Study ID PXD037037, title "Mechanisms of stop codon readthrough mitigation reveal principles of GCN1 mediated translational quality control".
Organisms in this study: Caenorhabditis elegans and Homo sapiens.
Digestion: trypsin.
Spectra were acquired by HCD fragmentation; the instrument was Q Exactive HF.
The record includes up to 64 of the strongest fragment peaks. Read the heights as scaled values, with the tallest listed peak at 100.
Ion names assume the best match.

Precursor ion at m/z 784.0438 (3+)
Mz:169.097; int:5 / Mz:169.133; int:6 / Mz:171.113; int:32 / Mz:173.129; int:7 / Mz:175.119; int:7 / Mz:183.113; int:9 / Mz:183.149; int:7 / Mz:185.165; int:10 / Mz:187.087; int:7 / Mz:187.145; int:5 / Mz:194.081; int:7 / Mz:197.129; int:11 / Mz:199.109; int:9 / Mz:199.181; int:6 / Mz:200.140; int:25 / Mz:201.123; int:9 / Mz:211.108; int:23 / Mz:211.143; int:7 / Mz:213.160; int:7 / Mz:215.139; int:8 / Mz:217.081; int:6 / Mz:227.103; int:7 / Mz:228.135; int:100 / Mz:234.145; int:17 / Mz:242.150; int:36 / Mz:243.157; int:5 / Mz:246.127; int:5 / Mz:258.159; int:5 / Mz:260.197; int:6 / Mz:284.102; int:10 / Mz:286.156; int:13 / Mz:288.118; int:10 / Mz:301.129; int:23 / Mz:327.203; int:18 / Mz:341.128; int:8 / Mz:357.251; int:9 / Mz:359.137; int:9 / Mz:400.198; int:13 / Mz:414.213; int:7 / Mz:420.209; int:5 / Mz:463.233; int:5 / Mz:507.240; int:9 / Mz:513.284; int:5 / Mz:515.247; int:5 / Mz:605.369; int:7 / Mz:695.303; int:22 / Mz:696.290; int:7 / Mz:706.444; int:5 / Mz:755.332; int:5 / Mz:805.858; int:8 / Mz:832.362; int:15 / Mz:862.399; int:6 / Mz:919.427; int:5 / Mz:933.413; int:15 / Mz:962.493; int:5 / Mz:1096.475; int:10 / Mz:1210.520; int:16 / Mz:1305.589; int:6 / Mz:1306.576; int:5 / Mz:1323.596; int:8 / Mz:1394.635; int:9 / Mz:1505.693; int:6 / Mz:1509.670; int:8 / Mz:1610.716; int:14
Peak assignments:
228.135	b2
200.140	a2
301.129	int WN
211.108	b2-NH3
695.303	y7
327.203	b3
234.145	y2
1210.520	y11
933.413	y9
832.362	y8
1610.716	y15
400.198	int VWN
286.156	int VW
197.129	int IT-H2O
288.118	int TDA
1096.475	y10
1394.635	y13
507.240	y5
1509.670	y14
805.858	y15^2
1323.596	y12
215.139	int IT
414.213	int QVW
217.081	int TD
1305.589	y12-H2O
862.399	y16^2
187.145	int IT-CO
420.209	y4
1306.576	y12-NH3
258.159	int VW-CO
513.284	b4
755.332	y14^2
919.427	y17^2
Assignment: VQVWNITDALNYTHGMSGESK
Confidence: confident, 99%
Next best: -
Modifications: none
Calculated monoisotopic mass: 2349.1059 Da
Error: +1.5 ppm
Bond coverage: 16 of 20
Protein's organism: Caenorhabditis elegans
Precursor neutral mass: 2349.110 Da